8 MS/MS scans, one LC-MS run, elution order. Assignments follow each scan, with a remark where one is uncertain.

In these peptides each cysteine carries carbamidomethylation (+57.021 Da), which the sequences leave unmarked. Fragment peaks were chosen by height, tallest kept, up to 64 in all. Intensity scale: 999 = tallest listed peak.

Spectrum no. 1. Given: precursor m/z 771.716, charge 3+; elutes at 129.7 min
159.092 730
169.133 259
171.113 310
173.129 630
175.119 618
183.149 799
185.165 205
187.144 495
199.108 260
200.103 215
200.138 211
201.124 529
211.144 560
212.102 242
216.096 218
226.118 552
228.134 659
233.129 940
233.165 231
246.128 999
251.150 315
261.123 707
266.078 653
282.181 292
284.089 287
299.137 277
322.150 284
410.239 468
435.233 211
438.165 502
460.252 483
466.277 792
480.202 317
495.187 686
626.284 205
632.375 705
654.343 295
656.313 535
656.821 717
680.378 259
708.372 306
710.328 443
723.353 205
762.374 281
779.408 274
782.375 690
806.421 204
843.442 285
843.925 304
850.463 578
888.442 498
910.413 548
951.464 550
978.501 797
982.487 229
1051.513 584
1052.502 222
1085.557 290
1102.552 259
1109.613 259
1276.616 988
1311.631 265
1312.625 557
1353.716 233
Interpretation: EYYGIPIAQPSNPVEVMFEK isolated at M+2 [0.60] / something else [0.40]
Fragment ions:
159.092 730 = ?
169.133 259 = ?
171.113 310 = ?
173.129 630 = ?
175.119 618 = ?
183.149 799 = ?
185.165 205 = ?
187.144 495 = ?
199.108 260 = ?
200.103 215 = ?
200.138 211 = ?
201.124 529 = ?
211.144 560 = ?
212.102 242 = ?
216.096 218 = ?
226.118 552 = ?
228.134 659 = ?
233.129 940 = ?
233.165 231 = ?
246.128 999 = ?
251.150 315 = ?
261.123 707 = ?
266.078 653 = ?
282.181 292 = ?
284.089 287 = ?
299.137 277 = ?
322.150 284 = ?
410.239 468 = ?
435.233 211 = ?
438.165 502 = b3-18
460.252 483 = ?
466.277 792 = ?
480.202 317 = ?
495.187 686 = b4-18
626.284 205 = b5
632.375 705 = ?
654.343 295 = ?
656.313 535 = ?
656.821 717 = ?
680.378 259 = ?
708.372 306 = ?
710.328 443 = ?
723.353 205 = ?
762.374 281 = ?
779.408 274 = ?
782.375 690 = y6
806.421 204 = ?
843.442 285 = y15^2+
843.925 304 = ?
850.463 578 = ?
888.442 498 = ?
910.413 548 = ?
951.464 550 = ?
978.501 797 = y8
982.487 229 = ?
1051.513 584 = ?
1052.502 222 = ?
1085.557 290 = ?
1102.552 259 = ?
1109.613 259 = ?
1276.616 988 = y11
1311.631 265 = ?
1312.625 557 = ?
1353.716 233 = ?

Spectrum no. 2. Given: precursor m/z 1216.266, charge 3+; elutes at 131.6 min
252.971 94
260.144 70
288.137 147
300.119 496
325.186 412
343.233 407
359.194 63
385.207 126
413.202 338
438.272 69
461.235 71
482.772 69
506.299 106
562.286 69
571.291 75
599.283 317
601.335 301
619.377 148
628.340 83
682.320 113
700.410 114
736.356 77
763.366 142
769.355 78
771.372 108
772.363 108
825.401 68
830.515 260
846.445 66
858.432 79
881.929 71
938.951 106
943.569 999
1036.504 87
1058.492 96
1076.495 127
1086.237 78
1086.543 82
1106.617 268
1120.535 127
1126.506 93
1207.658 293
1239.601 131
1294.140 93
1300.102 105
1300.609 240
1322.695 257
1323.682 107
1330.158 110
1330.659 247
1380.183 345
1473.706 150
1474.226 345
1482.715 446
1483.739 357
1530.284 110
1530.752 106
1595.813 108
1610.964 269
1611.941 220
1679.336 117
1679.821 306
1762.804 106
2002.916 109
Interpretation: MGVPSDLWTATQLNKDYELCDTYPNILYVPK isolated at M+2 [0.85] / something else [0.15]
Share of listed intensity explained: 53%; Order not fixed by the main ion series: M1-V3, P4-W8, T9-A10, T11-K15, D16-E18, P24-I26, V29-K31
Fragment ions:
252.971 94 = ?
260.144 70 = a3
288.137 147 = b3
300.119 496 = int(PSD)
325.186 412 = int(PNI)
343.233 407 = y3
359.194 63 = ?
385.207 126 = ?
413.202 338 = int(PSDL)
438.272 69 = int(PNIL)
461.235 71 = ?
482.772 69 = ?
506.299 106 = y4
562.286 69 = ?
571.291 75 = ?
599.283 317 = int(PSDLW)
601.335 301 = int(PNILY)
619.377 148 = y5
628.340 83 = ?
682.320 113 = b7-18
700.410 114 = ?
736.356 77 = ?
763.366 142 = ?
769.355 78 = ?
771.372 108 = ?
772.363 108 = ?
825.401 68 = ?
830.515 260 = ?
846.445 66 = ?
858.432 79 = ?
881.929 71 = ?
938.951 106 = ?
943.569 999 = y8
1036.504 87 = ?
1058.492 96 = b10
1076.495 127 = ?
1086.237 78 = ?
1086.543 82 = ?
1106.617 268 = y9
1120.535 127 = ?
1126.506 93 = ?
1207.658 293 = y10
1239.601 131 = ?
1294.140 93 = y21^2+
1300.102 105 = ?
1300.609 240 = ?
1322.695 257 = y11
1323.682 107 = ?
1330.158 110 = ?
1330.659 247 = ?
1380.183 345 = y23^2+
1473.706 150 = ?
1474.226 345 = ?
1482.715 446 = y12
1483.739 357 = ?
1530.284 110 = ?
1530.752 106 = ?
1595.813 108 = y13
1610.964 269 = ?
1611.941 220 = ?
1679.336 117 = y28^2+
1679.821 306 = ?
1762.804 106 = ?
2002.916 109 = y16

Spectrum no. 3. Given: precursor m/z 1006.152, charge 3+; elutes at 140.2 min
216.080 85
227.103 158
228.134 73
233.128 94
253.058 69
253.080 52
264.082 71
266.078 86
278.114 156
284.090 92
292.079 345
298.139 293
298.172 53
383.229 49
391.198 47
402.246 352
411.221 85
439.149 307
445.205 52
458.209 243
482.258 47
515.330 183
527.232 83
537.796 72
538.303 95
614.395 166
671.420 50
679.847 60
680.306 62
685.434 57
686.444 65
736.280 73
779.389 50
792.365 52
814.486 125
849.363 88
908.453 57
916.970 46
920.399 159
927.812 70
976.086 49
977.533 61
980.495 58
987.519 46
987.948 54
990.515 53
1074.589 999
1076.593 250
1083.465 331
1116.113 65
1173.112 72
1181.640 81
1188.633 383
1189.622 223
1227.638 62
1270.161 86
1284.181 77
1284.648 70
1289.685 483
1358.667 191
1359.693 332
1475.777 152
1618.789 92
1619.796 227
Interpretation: CMFPEAIAYPTMQSVTNPYEAVIGGIR isolated at M+1 [0.98]
Share of listed intensity explained: 62%; Order not fixed by the main ion series: C1-M2, P4-A6, P10-Q13, S14-V15, G24-R27
Fragment ions:
216.080 85 = ?
227.103 158 = int(PE)
228.134 73 = int(IGG)
233.128 94 = ?
253.058 69 = ?
253.080 52 = ?
264.082 71 = a2
266.078 86 = ?
278.114 156 = ?
284.090 92 = ?
292.079 345 = b2
298.139 293 = int(PEA)
298.172 53 = ?
383.229 49 = ?
391.198 47 = ?
402.246 352 = y4
411.221 85 = int(PEAI)
439.149 307 = b3
445.205 52 = int(FPEA)
458.209 243 = int(PTMQ)
482.258 47 = int(PEAIA)
515.330 183 = y5
527.232 83 = ?
537.796 72 = y10^2+
538.303 95 = y10^2+ iso1
614.395 166 = y6
671.420 50 = ?
679.847 60 = ?
680.306 62 = ?
685.434 57 = y7
686.444 65 = y7 iso1
736.280 73 = b6
779.389 50 = ?
792.365 52 = ?
814.486 125 = y8
849.363 88 = b7
908.453 57 = ?
916.970 46 = ?
920.399 159 = b8
927.812 70 = ?
976.086 49 = ?
977.533 61 = y9
980.495 58 = ?
987.519 46 = ?
987.948 54 = ?
990.515 53 = ?
1074.589 999 = y10
1076.593 250 = ?
1083.465 331 = b9
1116.113 65 = ?
1173.112 72 = ?
1181.640 81 = ?
1188.633 383 = y11
1189.622 223 = ?
1227.638 62 = ?
1270.161 86 = ?
1284.181 77 = ?
1284.648 70 = ?
1289.685 483 = y12
1358.667 191 = ?
1359.693 332 = ?
1475.777 152 = y14
1618.789 92 = ?
1619.796 227 = ?

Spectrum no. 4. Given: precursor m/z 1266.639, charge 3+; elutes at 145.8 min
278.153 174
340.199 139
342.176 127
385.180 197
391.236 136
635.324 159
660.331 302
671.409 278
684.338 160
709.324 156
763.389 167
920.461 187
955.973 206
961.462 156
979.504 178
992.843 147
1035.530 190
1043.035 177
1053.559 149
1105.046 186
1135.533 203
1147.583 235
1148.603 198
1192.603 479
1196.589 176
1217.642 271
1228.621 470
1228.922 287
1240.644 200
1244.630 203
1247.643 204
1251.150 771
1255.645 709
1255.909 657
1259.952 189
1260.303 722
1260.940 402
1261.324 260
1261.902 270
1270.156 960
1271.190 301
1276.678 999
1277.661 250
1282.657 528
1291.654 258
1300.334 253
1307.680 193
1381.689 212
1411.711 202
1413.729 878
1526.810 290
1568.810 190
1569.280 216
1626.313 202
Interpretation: LPFTSNPNKFEGLAAHDAMVELHGALNVIACSLMK isolated at M+2 [0.75] / LPFTSNPN[Deamidated]KFEGLAAHDAMVELHGALNVIACSLMK isolated at M+1 [0.10]
Fragment ions under the best match:
278.153 174 = y2
340.199 139 = b3-18
342.176 127 = ?
385.180 197 = ?
391.236 136 = y3
635.324 159 = ?
660.331 302 = b6
671.409 278 = ?
684.338 160 = ?
709.324 156 = y6
763.389 167 = ?
920.461 187 = b17^2+
955.973 206 = b18^2+
961.462 156 = ?
979.504 178 = ?
992.843 147 = ?
1035.530 190 = y9
1043.035 177 = ?
1053.559 149 = ?
1105.046 186 = y20^2+
1135.533 203 = b21^2+
1147.583 235 = ?
1148.603 198 = y10
1192.603 479 = ?
1196.589 176 = ?
1217.642 271 = ?
1228.621 470 = ?
1228.922 287 = ?
1240.644 200 = ?
1244.630 203 = ?
1247.643 204 = ?
1251.150 771 = ?
1255.645 709 = ?
1255.909 657 = ?
1259.952 189 = p-18^3+
1260.303 722 = p-17^3+
1260.940 402 = ?
1261.324 260 = ?
1261.902 270 = ?
1270.156 960 = ?
1271.190 301 = ?
1276.678 999 = y12
1277.661 250 = ?
1282.657 528 = ?
1291.654 258 = ?
1300.334 253 = ?
1307.680 193 = ?
1381.689 212 = ?
1411.711 202 = ?
1413.729 878 = y13
1526.810 290 = y14
1568.810 190 = y29^2+
1569.280 216 = ?
1626.313 202 = ?

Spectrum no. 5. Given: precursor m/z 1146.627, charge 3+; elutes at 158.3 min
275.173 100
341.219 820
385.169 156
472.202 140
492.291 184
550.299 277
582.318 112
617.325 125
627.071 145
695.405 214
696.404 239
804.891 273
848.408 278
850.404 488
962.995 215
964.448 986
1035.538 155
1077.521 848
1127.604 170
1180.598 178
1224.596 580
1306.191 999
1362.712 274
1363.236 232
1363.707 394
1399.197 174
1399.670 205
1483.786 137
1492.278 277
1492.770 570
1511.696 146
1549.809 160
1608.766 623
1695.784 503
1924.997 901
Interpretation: NILITSALPYVNNVPHLGNIIGCVLSGDVFAR isolated at M+1 [0.60] / something else [0.40]
Fragment ions:
275.173 100 = ?
341.219 820 = b3
385.169 156 = ?
472.202 140 = ?
492.291 184 = y4
550.299 277 = ?
582.318 112 = ?
617.325 125 = ?
627.071 145 = ?
695.405 214 = b7-18
696.404 239 = b7-17
804.891 273 = ?
848.408 278 = ?
850.404 488 = ?
962.995 215 = y18^2+
964.448 986 = ?
1035.538 155 = ?
1077.521 848 = ?
1127.604 170 = ?
1180.598 178 = y11
1224.596 580 = ?
1306.191 999 = y24^2+
1362.712 274 = y25^2+
1363.236 232 = ?
1363.707 394 = ?
1399.197 174 = ?
1399.670 205 = ?
1483.786 137 = y28-17^2+
1492.278 277 = y28^2+
1492.770 570 = y28^2+ iso1
1511.696 146 = ?
1549.809 160 = ?
1608.766 623 = ?
1695.784 503 = ?
1924.997 901 = y18

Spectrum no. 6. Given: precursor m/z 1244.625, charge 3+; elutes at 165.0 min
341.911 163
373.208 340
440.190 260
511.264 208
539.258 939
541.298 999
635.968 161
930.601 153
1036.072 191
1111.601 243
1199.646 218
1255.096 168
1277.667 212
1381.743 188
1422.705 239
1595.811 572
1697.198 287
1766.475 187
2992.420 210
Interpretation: SSGAHVPDSFDSLSEVIKDVYDGLVSDGVIVPAPEK isolated at M+3 [0.60] / something else [0.40]
Fragment ions:
341.911 163 = ?
373.208 340 = y3
440.190 260 = b5
511.264 208 = a6
539.258 939 = b6
541.298 999 = y5
635.968 161 = ?
930.601 153 = ?
1036.072 191 = ?
1111.601 243 = y11
1199.646 218 = ?
1255.096 168 = ?
1277.667 212 = ?
1381.743 188 = ?
1422.705 239 = ?
1595.811 572 = y30^2+
1697.198 287 = ?
1766.475 187 = ?
2992.420 210 = ?

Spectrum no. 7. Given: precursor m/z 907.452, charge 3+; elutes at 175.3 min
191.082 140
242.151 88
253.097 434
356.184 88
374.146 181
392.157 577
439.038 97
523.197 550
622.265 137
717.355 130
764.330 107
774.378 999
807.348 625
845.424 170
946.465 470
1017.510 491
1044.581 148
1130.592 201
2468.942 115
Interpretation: [Carbamyl]-FSNMVNAIGAETIQAIATAGPDMQVK [0.40] / something else [0.60]
Fragment ions:
191.082 140 = b1
242.151 88 = int(IQ)
253.097 434 = ?
356.184 88 = ?
374.146 181 = b3-18
392.157 577 = b3
439.038 97 = ?
523.197 550 = b4
622.265 137 = b5
717.355 130 = y6
764.330 107 = ?
774.378 999 = y7
807.348 625 = b7
845.424 170 = y8
946.465 470 = y9
1017.510 491 = y10
1044.581 148 = ?
1130.592 201 = y11
2468.942 115 = ?

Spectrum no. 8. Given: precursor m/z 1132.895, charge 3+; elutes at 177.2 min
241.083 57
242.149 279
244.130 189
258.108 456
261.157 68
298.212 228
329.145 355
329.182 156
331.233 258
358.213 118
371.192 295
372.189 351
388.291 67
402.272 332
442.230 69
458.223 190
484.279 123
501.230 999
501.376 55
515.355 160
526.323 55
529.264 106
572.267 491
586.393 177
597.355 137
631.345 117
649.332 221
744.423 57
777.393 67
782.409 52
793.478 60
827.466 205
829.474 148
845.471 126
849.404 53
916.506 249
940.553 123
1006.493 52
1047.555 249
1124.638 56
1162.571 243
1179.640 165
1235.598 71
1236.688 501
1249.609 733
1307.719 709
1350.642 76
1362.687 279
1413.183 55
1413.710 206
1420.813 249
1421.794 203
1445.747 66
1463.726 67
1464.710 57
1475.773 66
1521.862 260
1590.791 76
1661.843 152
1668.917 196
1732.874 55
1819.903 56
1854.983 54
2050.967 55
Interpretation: [Carbamyl]-SLQEAPLFYQGATQSAADLLSDMSNEALAIAK [0.85] / something else [0.15]
Share of listed intensity explained: 60%; Order not fixed by the main ion series: S1-L2, P6-L7, F8-Q14, N25-E26, I30-K32
Fragment ions:
241.083 57 = ?
242.149 279 = int(LQ)
244.130 189 = b2
258.108 456 = int(QE)
261.157 68 = ?
298.212 228 = int(LAI)
329.145 355 = int(QEA)
329.182 156 = ?
331.233 258 = y3
358.213 118 = int(PLF)
371.192 295 = int(LQE)
372.189 351 = b3
388.291 67 = ?
402.272 332 = y4
442.230 69 = int(LQEA)
458.223 190 = ?
484.279 123 = ?
501.230 999 = b4
501.376 55 = ?
515.355 160 = y5
526.323 55 = ?
529.264 106 = ?
572.267 491 = b5
586.393 177 = y6
597.355 137 = ?
631.345 117 = ?
649.332 221 = int(PLFYQ)
744.423 57 = ?
777.393 67 = ?
782.409 52 = b7
793.478 60 = ?
827.466 205 = ?
829.474 148 = y8
845.471 126 = ?
849.404 53 = ?
916.506 249 = y9
940.553 123 = ?
1006.493 52 = ?
1047.555 249 = y10
1124.638 56 = ?
1162.571 243 = y11
1179.640 165 = ?
1235.598 71 = ?
1236.688 501 = ?
1249.609 733 = y12
1307.719 709 = ?
1350.642 76 = ?
1362.687 279 = y13
1413.183 55 = y27^2+
1413.710 206 = ?
1420.813 249 = ?
1421.794 203 = ?
1445.747 66 = ?
1463.726 67 = ?
1464.710 57 = ?
1475.773 66 = y14
1521.862 260 = ?
1590.791 76 = y15
1661.843 152 = y16
1668.917 196 = ?
1732.874 55 = y17
1819.903 56 = y18
1854.983 54 = ?
2050.967 55 = ?

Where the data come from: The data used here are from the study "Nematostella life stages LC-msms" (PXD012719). The sample under study is from Nematostella vectensis. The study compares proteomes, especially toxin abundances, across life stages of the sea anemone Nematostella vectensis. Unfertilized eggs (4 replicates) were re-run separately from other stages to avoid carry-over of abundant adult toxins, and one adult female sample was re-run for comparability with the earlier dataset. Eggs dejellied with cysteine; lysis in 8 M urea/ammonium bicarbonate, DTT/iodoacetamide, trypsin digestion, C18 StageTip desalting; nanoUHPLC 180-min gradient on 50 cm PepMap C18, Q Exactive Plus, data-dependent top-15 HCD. The digesting enzyme was trypsin. Fragmentation by HCD.